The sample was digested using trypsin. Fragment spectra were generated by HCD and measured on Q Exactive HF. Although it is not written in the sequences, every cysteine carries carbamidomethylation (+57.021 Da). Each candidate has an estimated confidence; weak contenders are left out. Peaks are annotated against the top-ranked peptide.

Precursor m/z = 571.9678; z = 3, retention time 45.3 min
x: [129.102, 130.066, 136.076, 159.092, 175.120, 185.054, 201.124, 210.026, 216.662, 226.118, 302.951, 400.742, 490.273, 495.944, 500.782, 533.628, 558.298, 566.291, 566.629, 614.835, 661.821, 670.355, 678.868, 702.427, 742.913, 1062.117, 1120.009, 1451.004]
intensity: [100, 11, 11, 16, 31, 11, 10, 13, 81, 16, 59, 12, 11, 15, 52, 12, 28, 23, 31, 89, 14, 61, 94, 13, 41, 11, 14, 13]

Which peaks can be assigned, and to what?
- 175.120: y1
- 400.742: y6++
- 500.782: y8++
- 558.298: y9++
- 614.835: y10++
- 678.868: y11++
- 742.913: y12++
- 533.628: y13+++
- 670.355: y11-NH3++
- 566.291: parent-NH3+++
- 566.629: parent-NH3+++ 13C

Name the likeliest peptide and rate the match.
{"DNKQLDAENLELRR": "firm"}